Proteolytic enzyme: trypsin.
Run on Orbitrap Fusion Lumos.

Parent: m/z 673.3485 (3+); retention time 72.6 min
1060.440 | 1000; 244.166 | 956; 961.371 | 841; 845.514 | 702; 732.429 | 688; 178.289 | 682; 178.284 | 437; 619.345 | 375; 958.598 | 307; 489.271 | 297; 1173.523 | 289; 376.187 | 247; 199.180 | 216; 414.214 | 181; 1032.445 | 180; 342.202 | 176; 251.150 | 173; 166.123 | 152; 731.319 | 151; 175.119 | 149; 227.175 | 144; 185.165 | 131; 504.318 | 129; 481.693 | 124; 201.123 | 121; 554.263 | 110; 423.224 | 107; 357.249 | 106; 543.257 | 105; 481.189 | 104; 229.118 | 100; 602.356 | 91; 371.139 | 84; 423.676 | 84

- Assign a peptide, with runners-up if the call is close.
  * IHYEGMDDVILLDFLPK, probability 0.99

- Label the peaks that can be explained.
  199.180: int(IL-CO)
201.123: int(LD-CO)
227.175: int(IL)
229.118: int(LD)
244.166: y2
251.150: b2
342.202: int(LLD)
357.249: y3
376.187: int(LDF)
414.214: b3
423.676: b7²⁺
481.189: b8²⁺
481.693: b8²⁺ iso1
489.271: int(LLDF)
504.318: y4
543.257: b4
619.345: y5
731.319: b6
732.429: y6
845.514: y7
958.598: y8
961.371: b8
1032.445: a9
1060.440: b9
1173.523: b10

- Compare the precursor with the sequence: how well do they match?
  The theoretical m/z is 673.3483, which gives an error of +0.3 ppm.

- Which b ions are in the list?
  b2, b3, b4, b6, b7, b8, b9 and b10.

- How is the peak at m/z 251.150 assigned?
  The ion observed at m/z 251.150 is b2. It represents the first 2 residues (IH), charge 1+.